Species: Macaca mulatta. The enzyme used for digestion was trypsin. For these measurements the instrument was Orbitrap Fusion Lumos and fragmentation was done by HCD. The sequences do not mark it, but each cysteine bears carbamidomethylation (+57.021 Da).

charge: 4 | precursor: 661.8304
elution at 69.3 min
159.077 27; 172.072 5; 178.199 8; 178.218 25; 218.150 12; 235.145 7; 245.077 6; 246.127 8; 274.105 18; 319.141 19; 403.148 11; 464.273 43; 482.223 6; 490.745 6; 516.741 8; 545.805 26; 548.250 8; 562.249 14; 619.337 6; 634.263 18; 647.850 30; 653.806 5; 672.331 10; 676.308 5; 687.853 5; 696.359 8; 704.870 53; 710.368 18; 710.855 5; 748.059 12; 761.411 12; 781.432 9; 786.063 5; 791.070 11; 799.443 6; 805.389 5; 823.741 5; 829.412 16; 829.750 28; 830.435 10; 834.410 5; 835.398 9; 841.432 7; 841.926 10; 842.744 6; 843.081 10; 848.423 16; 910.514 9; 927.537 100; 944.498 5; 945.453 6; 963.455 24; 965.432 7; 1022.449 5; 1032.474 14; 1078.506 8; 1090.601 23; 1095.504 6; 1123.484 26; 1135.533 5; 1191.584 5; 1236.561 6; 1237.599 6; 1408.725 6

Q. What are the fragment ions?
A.
b2: 159.077
int NG: 172.072
y2: 218.150
int DE: 245.077
b3: 274.105
int NGF: 319.141
b4: 403.148
y9++: 464.273
b8++: 482.223
y10++: 545.805
b9++: 562.249
y11++: 619.337
y12++: 647.850
b6: 672.331
y13-NH3++: 696.359
y13++: 704.870
y18+++: 710.368
y19+++: 748.059
y14++: 761.411
y20+++: 791.070
y21+++: 829.412
y21+++ 13C: 829.750
b7: 835.398
y15++: 841.432
y22+++: 848.423
y9-NH3: 910.514
y9: 927.537
b8-H2O: 945.453
b8: 963.455
y10: 1090.601
b9: 1123.484
b10: 1236.561
y13: 1408.725

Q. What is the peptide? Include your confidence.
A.
* TGDEIRYQCINGFYPATRGNIAK 0.99